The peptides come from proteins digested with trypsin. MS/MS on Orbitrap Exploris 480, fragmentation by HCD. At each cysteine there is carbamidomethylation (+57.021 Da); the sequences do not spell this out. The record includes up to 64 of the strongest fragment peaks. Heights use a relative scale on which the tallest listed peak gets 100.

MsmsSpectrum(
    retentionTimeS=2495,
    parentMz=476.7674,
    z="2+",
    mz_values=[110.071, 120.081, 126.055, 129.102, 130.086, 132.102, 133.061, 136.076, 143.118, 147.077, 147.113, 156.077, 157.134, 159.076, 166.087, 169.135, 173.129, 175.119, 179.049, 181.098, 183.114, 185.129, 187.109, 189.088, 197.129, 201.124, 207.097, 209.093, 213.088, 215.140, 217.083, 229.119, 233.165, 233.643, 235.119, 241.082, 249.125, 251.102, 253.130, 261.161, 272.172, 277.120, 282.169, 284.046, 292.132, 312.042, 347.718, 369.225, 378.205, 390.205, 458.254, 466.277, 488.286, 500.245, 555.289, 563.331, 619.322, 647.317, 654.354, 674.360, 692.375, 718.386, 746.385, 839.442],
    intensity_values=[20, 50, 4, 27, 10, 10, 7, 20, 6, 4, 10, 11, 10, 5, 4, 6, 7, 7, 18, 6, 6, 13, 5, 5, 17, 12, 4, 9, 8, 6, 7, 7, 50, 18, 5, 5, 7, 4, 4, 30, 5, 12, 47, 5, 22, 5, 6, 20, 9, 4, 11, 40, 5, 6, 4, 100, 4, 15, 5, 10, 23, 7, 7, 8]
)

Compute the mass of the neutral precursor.
951.520 Da [(m/z − 1.00728) × 2].

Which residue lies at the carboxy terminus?
Arginine, symbol R.

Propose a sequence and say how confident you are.
IFEPPPPR (99%)

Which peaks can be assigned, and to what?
{"120.081": "immonium F", "175.119": "y1", "233.165": "a2", "233.643": "y4^2+", "249.125": "FE-CO internal", "261.161": "b2", "272.172": "y2", "277.120": "FE internal", "282.169": "y5^2+", "369.225": "y3", "390.205": "b3", "466.277": "y4", "563.331": "y5", "674.360": "y6-H2O", "692.375": "y6", "839.442": "y7"}

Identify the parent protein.
ATP-dependent RNA helicase DHX15 (dhx15, E7F3I8), residues 374 to 381.

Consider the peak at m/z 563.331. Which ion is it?
The peak at m/z 563.331 is the ion y5, which here means the last 5 residues (PPPPR), charge 1+.

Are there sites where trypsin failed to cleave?
No.